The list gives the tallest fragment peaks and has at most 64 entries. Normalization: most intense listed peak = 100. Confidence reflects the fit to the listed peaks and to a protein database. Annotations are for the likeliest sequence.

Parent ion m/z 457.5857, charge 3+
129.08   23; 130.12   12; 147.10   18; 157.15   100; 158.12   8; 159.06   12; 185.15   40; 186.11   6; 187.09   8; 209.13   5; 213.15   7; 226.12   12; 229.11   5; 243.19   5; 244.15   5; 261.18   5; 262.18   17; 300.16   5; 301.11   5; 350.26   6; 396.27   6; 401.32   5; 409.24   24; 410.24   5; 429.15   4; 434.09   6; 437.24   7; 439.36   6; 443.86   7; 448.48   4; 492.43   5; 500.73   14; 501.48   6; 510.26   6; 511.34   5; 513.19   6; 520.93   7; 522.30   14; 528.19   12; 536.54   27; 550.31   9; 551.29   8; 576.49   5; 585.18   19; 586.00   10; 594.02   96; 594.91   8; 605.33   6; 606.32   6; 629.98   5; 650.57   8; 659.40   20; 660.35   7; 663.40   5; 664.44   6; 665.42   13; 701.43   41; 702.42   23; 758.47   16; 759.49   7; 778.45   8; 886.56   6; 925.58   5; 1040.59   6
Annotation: 147.10 = y1; 262.18 = y2; 409.24 = y3; 522.30 = y4; 659.40 = y5; 758.47 = y6; 886.56 = y7; 443.86 = y7++; 500.73 = y8++; 536.54 = y9++; 594.02 = y10++; 650.57 = y11++; 185.15 = b2; 300.16 = b3; 129.08 = y1-H2O; 157.15 = a2; 410.24 = y3 isotope; 660.35 = y5 isotope; 759.49 = y6 isotope
Best match: AIDANKVHIFDK (0.99)
Mods: none
Elemental formula: C62H99N17O18
Monoisotopic mass: 1369.7354 Da
Matched intensity: 55%
Protein's organism: Ruminiclostridium cellulolyticum
Measured neutral mass: 1369.735 Da
Peptide ends: one end was not made by the enzyme
Order not shown by the fragments: none

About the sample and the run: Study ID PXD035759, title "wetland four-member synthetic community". Sample details: organism: Ruminiclostridium cellulolyticum + Desulfovibrio vulgaris + Methanospirillum hungatei + Methanosaeta concilii; strain: H10 + Hildenborough + JF-1 + GP6; material: cells (quad-culture cell pellet); medium: modified VM medium with 10 g/L cellulose. Cleavage enzyme: trypsin. The measurements used LTQ Orbitrap Elite as the mass spectrometer and HCD for fragmentation. MS2 resolution: low (0.5 m/z tolerance).